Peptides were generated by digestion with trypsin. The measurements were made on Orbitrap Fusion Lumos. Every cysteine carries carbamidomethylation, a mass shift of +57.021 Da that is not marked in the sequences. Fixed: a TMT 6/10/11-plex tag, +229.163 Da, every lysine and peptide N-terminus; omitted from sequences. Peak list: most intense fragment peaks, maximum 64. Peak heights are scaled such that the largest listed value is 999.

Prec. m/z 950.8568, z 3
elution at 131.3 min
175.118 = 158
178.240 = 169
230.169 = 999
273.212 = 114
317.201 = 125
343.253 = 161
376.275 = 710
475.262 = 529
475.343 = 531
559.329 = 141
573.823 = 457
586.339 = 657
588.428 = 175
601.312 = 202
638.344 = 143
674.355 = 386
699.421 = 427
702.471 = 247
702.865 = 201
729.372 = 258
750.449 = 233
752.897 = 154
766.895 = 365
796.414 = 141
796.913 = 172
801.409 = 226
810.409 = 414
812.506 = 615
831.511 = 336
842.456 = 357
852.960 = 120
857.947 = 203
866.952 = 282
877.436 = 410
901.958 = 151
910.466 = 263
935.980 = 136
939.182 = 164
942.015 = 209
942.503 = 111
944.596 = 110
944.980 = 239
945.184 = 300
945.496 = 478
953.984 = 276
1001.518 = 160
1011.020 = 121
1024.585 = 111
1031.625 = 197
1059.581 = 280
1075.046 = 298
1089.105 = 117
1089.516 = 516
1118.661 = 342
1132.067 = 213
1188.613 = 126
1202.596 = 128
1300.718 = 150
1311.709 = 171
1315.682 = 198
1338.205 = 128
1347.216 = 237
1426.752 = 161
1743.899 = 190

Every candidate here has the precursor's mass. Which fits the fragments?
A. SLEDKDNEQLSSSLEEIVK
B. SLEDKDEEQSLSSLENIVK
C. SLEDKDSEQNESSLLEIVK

Answer B: SLEDKDEEQSLSSLENIVK. Per candidate, the matched b and y ions number 13 for A, 23 for B and 14 for C.

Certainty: firm
Peak assignments: 230.17 intact tag, 317.20 b1, 376.28 y1, 475.34 y2, 559.33 b3, 573.82 b6(2+), 588.43 y3, 638.34 b7(2+), 674.36 b4, 702.47 y4, 702.87 b8(2+), 766.90 b9(2+), 801.41 b10-18(2+), 810.41 b10(2+), 831.51 y5, 852.96 y13(2+), 857.95 b11-18(2+), 866.95 b11(2+), 901.96 b12-17(2+), 910.47 b12(2+), 944.60 y6, 944.98 b13-18(2+), 945.18 prec-17(3+), 953.98 b13(2+), 1001.52 b14-18(2+), 1075.05 b15(2+), 1089.11 y15(2+), 1118.66 y8, 1132.07 b16(2+), 1188.61 b17(2+)